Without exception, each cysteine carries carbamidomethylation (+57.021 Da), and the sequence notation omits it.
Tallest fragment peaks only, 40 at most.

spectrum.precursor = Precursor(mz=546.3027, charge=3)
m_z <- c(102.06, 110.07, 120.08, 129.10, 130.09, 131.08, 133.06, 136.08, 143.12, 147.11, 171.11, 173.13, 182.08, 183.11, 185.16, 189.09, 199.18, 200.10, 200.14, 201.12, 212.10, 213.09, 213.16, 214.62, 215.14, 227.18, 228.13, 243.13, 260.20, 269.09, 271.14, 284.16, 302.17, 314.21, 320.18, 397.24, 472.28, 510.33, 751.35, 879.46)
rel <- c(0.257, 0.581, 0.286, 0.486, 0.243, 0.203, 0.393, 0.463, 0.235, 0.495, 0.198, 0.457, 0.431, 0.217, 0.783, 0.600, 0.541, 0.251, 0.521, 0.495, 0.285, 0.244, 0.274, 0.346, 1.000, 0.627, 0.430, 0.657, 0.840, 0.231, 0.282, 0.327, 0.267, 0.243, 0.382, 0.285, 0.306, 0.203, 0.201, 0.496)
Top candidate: IETVVTNHSLAPDLK (90%)
Chemical formula: C72H121N19O24
Precursor mass error: +1.9 ppm
Explained intensity: 30%
Cleavages seen: 4 of 14
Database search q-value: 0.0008
Neutral mass: 1635.886 Da
Residues the ladder does not order: I1-E2, T3-A11, P12-D13
Labelled peaks: Imm-E (102.06), Imm-H (110.07), y1-H2O (129.10), y1-NH3 (130.09), y1 (147.11), a2 (215.14), b2 (243.13), y2 (260.20), y4 (472.28)

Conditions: The sample analysed here came from Legionella pneumophila. Cleaved with trypsin. Which instrument and fragmentation? Q Exactive and HCD.